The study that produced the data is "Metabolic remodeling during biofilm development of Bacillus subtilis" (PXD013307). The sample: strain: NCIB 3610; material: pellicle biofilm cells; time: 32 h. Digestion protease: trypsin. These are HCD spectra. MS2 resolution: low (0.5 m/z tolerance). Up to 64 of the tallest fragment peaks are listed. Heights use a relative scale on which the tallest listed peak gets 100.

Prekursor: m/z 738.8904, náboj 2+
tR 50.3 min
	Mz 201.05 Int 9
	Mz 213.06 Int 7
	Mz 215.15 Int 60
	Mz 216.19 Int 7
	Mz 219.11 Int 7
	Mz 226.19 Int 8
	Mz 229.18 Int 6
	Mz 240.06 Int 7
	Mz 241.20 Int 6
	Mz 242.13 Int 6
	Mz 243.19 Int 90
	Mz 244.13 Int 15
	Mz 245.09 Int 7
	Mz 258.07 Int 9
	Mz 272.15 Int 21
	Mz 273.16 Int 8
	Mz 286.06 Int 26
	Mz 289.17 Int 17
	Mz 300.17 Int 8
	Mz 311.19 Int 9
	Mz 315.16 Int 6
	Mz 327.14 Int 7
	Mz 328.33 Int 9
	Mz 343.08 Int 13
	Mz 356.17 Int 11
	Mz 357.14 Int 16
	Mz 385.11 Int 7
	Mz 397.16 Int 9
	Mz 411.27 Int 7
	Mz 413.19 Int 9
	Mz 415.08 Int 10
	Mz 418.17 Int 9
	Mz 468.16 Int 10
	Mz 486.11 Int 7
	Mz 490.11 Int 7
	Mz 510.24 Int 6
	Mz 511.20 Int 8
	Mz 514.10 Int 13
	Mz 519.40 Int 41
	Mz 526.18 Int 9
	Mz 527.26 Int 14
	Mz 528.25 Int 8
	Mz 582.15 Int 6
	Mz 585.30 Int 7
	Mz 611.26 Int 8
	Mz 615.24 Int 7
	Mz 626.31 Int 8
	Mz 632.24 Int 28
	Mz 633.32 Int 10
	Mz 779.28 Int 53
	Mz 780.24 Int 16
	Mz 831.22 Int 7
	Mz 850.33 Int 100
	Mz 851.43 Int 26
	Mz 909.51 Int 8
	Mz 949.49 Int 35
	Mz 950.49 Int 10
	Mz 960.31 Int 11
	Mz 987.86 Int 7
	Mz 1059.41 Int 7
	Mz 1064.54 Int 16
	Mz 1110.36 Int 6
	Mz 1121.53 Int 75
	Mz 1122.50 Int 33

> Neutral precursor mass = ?
Result 1475.766 Da; calc: (m/z − 1.00728) × 2.

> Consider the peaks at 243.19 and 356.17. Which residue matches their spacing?
The gap amounts to 112.98; the matching residue is leucine or isoleucine (L/I) at residue mass 113.08.

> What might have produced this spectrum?
LEIGDVAFITENR
Match probability: 99%

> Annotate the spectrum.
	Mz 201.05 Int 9 [unknown]
	Mz 213.06 Int 7 [unknown]
	Mz 215.15 Int 60 [a2]
	Mz 216.19 Int 7 [unknown]
	Mz 219.11 Int 7 [unknown]
	Mz 226.19 Int 8 [unknown]
	Mz 229.18 Int 6 [unknown]
	Mz 240.06 Int 7 [unknown]
	Mz 241.20 Int 6 [unknown]
	Mz 242.13 Int 6 [unknown]
	Mz 243.19 Int 90 [b2]
	Mz 244.13 Int 15 [unknown]
	Mz 245.09 Int 7 [unknown]
	Mz 258.07 Int 9 [unknown]
	Mz 272.15 Int 21 [y2-17]
	Mz 273.16 Int 8 [unknown]
	Mz 286.06 Int 26 [unknown]
	Mz 289.17 Int 17 [y2]
	Mz 300.17 Int 8 [unknown]
	Mz 311.19 Int 9 [unknown]
	Mz 315.16 Int 6 [unknown]
	Mz 327.14 Int 7 [unknown]
	Mz 328.33 Int 9 [a3]
	Mz 343.08 Int 13 [unknown]
	Mz 356.17 Int 11 [b3]
	Mz 357.14 Int 16 [unknown]
	Mz 385.11 Int 7 [unknown]
	Mz 397.16 Int 9 [unknown]
	Mz 411.27 Int 7 [unknown]
	Mz 413.19 Int 9 [b4]
	Mz 415.08 Int 10 [unknown]
	Mz 418.17 Int 9 [y3]
	Mz 468.16 Int 10 [unknown]
	Mz 486.11 Int 7 [unknown]
	Mz 490.11 Int 7 [unknown]
	Mz 510.24 Int 6 [b5-18]
	Mz 511.20 Int 8 [b5-17]
	Mz 514.10 Int 13 [unknown]
	Mz 519.40 Int 41 [y4]
	Mz 526.18 Int 9 [unknown]
	Mz 527.26 Int 14 [unknown]
	Mz 528.25 Int 8 [b5]
	Mz 582.15 Int 6 [unknown]
	Mz 585.30 Int 7 [unknown]
	Mz 611.26 Int 8 [unknown]
	Mz 615.24 Int 7 [y5-17]
	Mz 626.31 Int 8 [unknown]
	Mz 632.24 Int 28 [y5]
	Mz 633.32 Int 10 [y5 M+1]
	Mz 779.28 Int 53 [y6]
	Mz 780.24 Int 16 [y6 M+1]
	Mz 831.22 Int 7 [unknown]
	Mz 850.33 Int 100 [y7]
	Mz 851.43 Int 26 [y7 M+1]
	Mz 909.51 Int 8 [unknown]
	Mz 949.49 Int 35 [y8]
	Mz 950.49 Int 10 [y8 M+1]
	Mz 960.31 Int 11 [unknown]
	Mz 987.86 Int 7 [unknown]
	Mz 1059.41 Int 7 [b10]
	Mz 1064.54 Int 16 [y9]
	Mz 1110.36 Int 6 [unknown]
	Mz 1121.53 Int 75 [y10]
	Mz 1122.50 Int 33 [y10 M+1]

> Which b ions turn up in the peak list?
b2, b3, b4, b5 and b10.

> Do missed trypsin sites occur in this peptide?
None.

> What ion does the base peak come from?
m/z 850.33 corresponds to y7, i.e. the last 7 residues (AFITENR), charge 1+.